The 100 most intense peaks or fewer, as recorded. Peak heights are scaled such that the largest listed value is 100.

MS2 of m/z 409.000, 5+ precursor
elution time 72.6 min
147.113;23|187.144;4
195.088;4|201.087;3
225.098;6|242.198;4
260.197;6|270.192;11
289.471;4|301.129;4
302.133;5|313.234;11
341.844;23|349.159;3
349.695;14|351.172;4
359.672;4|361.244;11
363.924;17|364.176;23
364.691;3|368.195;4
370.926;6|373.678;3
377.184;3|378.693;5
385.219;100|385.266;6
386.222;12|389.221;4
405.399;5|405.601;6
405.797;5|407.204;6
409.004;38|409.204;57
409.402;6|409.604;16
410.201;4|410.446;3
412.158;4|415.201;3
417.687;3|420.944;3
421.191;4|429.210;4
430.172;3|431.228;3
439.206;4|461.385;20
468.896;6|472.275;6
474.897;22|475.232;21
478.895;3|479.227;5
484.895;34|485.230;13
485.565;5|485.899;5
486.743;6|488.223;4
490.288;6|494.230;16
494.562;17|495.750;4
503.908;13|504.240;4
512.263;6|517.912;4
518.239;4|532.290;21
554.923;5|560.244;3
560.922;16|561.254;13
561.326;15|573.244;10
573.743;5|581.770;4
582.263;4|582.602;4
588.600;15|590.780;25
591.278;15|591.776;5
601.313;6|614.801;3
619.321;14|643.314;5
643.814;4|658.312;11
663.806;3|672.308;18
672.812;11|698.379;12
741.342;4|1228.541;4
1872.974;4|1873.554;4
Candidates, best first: {"RLN[+0.9840]FSHGTHEYHAETIK": "90%"}
PTMs: deamidation on N3
Formula: C90H133N27O28
Species: Homo sapiens
Residues the ladder does not order: R1-L2, T8-H9
Fragment ions: 385.219 b3+, 409.204 p^5 13C, 409.004 p^5, 590.780 b10++, 147.113 y1+, 474.897 y12+++, 475.232 y12+++ 13C, 532.290 b4+, 672.308 b11++, 494.562 b12+++ 13C, 560.922 b14+++, 494.230 b12+++, 591.278 b10++ 13C, 561.326 y5+, 349.695 y6++, 619.321 b5+, 561.254 b14+++ 13C, 503.908 y13+++, 386.222 b3+ 13C, 698.379 y6+, 361.244 y3+, 270.192 b2+, 672.812 b11++ 13C, 486.743 y8-H2O++, 490.288 y4+, 409.402 p^5 13C2, 405.601 p-NH3^5, 260.197 y2+, 225.098 SH internal, 601.313 b5-H2O+, 472.275 y4-H2O+, 407.204 b7++, 591.776 b10++ 13C2, 405.399 p-H2O^5, 302.133 AET internal, 378.693 b6++, 643.314 y11++, 429.210 y11+++, 242.198 a2+, 581.770 b10-H2O++, 195.088 HG internal, 495.750 y8++, 504.240 y13+++ 13C, 517.912 b13+++, 351.172 b9+++, 643.814 y11++ 13C, 582.263 b10-NH3++, 368.195 b3-NH3+, 301.129 YH internal, 201.087 AE internal, 430.172 HEY internal, 663.806 b11-NH3++, 431.228 y7++, 614.801 y10++

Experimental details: Organism(s): Homo sapiens. SILAC arginine labelling, urea lysis, 1:1 mixing, Lys-C and trypsin digestion, HILIC peptide fractionation, nano reversed-phase C18 50 cm column LC-MS/MS on a Q Exactive, Top10 data-dependent acquisition. Fragmentation used: HCD.